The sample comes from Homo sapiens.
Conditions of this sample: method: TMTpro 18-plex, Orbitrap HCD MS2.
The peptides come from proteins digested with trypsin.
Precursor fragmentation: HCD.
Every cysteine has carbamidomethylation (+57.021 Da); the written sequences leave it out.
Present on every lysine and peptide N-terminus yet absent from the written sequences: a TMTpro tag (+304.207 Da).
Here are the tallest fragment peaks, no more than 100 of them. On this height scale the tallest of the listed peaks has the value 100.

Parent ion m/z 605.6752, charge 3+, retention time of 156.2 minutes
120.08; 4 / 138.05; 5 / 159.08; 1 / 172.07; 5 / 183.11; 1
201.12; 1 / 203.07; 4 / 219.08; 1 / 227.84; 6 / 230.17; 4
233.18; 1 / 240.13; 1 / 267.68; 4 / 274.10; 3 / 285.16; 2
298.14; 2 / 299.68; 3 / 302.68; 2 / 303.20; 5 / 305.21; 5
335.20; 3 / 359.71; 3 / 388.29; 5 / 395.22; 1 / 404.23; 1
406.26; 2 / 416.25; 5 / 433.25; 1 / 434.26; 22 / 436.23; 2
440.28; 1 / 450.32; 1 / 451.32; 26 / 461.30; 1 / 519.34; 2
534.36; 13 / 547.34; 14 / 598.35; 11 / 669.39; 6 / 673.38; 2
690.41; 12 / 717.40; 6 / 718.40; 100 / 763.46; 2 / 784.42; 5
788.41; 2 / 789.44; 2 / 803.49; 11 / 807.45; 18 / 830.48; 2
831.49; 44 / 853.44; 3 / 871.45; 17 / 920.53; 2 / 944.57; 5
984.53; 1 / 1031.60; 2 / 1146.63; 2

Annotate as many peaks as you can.
y1 = 451.32, y2 = 598.35, y2++ = 299.68, y3 = 669.39, y3++ = 335.20, y4 = 784.42, y5 = 871.45, y5++ = 436.23, y6 = 984.53, b1 = 434.26, b2 = 547.34, b4 = 718.40, b5 = 831.49, b6 = 944.57, b7 = 1031.60, b8 = 1146.63, y2-CH4SO = 534.36, y2-CH4SO++ = 267.68, y3-CH4SO++ = 303.20, y5-CH4SO = 807.45, y5-H2O = 853.44, y5-CH4SO++ = 404.23, y6-CH4SO = 920.53, a1 = 406.26, a2 = 519.34, a4 = 690.41, a5 = 803.49, internal GN = 172.07, internal IS-H2O = 183.11, internal IS = 201.12, internal SD = 203.07, internal AM(ox) = 219.08, internal SDA = 274.10, internal IGN = 285.16, tag ion = 305.21

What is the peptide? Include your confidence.
1. EIGNIISDAM(ox)K (prob. 99%)

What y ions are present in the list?
y1, y2, y3, y4, y5 and y6.